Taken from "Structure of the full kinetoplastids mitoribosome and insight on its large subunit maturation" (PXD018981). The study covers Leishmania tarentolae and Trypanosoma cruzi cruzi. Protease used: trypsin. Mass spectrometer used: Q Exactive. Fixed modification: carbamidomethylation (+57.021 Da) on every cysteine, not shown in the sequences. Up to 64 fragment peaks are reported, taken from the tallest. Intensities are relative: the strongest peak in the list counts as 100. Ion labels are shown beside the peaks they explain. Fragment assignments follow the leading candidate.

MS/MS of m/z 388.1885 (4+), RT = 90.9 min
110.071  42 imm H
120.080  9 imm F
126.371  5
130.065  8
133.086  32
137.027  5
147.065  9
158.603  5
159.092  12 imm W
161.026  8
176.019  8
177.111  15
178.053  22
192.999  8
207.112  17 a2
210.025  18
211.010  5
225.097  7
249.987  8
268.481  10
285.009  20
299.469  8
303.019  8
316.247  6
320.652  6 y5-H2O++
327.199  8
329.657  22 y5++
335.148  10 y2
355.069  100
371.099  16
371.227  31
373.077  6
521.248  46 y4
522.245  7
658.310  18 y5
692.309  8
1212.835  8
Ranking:
1. SFRDSWLHSVCR [90%]
Molecular formula: C67H100N22O19S
Theoretical neutral mass: 1548.7256 Da
Precursor error: -0.4 ppm
Bonds covered: 3 of 11
Precursor neutral mass: 1548.725 Da
Order not fixed by the main ion series: S1-L7, S9-V10, C11-R12